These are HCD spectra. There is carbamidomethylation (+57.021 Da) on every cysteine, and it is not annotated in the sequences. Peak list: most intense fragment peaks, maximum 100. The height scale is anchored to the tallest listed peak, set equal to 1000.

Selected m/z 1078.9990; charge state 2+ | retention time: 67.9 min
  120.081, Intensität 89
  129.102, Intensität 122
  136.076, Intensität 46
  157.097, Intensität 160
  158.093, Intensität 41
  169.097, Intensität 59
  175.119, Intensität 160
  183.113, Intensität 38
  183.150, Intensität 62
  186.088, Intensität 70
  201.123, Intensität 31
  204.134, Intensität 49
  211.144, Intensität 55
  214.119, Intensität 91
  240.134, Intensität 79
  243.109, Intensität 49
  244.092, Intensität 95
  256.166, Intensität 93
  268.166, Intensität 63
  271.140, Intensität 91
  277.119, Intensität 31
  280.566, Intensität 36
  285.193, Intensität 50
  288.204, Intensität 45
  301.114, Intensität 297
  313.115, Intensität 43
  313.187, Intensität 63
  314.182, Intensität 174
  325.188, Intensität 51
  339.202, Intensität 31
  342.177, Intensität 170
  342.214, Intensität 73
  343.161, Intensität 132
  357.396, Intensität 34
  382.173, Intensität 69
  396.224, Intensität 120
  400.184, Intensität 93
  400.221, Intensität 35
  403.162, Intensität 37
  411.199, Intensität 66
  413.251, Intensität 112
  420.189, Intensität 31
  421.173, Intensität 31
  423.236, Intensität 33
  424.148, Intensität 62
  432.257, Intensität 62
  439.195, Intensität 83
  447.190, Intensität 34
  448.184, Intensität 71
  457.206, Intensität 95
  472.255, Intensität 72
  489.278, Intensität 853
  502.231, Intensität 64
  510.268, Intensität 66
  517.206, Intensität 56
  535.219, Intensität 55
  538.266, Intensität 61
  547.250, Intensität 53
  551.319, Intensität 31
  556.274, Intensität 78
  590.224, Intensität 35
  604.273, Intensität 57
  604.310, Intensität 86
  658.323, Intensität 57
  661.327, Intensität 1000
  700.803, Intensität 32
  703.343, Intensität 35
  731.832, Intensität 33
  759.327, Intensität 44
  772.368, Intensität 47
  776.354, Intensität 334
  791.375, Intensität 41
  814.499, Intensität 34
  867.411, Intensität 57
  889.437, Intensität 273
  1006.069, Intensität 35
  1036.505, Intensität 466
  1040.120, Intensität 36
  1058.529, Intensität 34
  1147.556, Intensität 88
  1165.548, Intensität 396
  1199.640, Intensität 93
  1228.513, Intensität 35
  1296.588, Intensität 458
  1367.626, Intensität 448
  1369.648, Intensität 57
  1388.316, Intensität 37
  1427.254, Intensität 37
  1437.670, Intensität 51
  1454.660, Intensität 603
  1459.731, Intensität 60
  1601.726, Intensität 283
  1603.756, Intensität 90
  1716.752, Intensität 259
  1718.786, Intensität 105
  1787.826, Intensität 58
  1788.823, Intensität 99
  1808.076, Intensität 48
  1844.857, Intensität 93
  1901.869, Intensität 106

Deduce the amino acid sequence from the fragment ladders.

For the precursor at m/z 1078.9990 in charge state 2+, the neutral mass is 2155.983 Da.

y ions in order from the C-terminus, measured from water plus a proton (19.018):
y1 175.119: +156.101 = R
y2 288.204: +113.085 = L/I
y4 432.257: +144.053 = perhaps G + S (order unknown)
y5 489.278: +57.021 = G
y6 604.310: +115.032 = D
y7 661.327: +57.017 = G
y8 776.354: +115.027 = D
y9 889.437: +113.083 = L/I
y10 1036.505: +147.068 = F
y11 1165.548: +129.043 = E
y12 1296.588: +131.040 = M
y13 1367.626: +71.038 = A
y14 1454.660: +87.034 = S
y15 1601.726: +147.066 = F
y16 1716.752: +115.026 = D
Spacing between the final y ion and MH+: 440.24 = a gap that this step does not resolve

b ions, from the N-terminus, starting at a proton (1.007):
b ion 157.097: +156.090 = perhaps R, or G + V (order unknown)
b ion 256.166: +99.069 = V
b ion 313.187: +57.021 = G
b ion 556.274: +243.087 = perhaps D + Q, or E + N, or G + W (order unknown)
b ion 703.343: +147.069 = F

Between the cleavages of b 313.187 and y 1716.752, by the precursor mass: 128.06 = perhaps Q, or A + G (order unknown)

Sequence with mass gaps: <gap 156.090>VG<gap 128.06>DFSAMEFLDGDG<gap 144.053>LR. Leu and Ile weigh the same, so both are written L.

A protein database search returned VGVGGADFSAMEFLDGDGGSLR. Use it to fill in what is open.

156.090 = VG (calculated 156.090)
128.06 = GA (calculated 128.059)
144.053 = GS (calculated 144.053)
The peptide's calculated mass is 2155.984 Da.

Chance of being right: 99%
Peak identities:
661.327,y7
489.278,y5
1454.660,y14
1036.505,y10
1296.588,y12
1367.626,y13
1165.548,y11
776.354,y8
301.114,int. GGAD
1601.726,y15
889.437,y9
1716.752,y16
157.097,b2
175.119,y1
129.102,a2
244.092,int. GAD
256.166,b3
214.119,int. GVG
271.140,int. GVGG
120.081,imm(F)
604.310,y6
556.274,b7
472.255,y5-17
186.088,int. GGA
313.187,b4
432.257,y4
538.266,b7-18
285.193,a4
772.368,b9-18
288.204,y2
759.327,y8-17
158.093,y1-17
183.113,int. SL-18
703.343,b8
423.236,b6-18
277.119,int. EF
421.173,int. ADFS
201.123,int. SL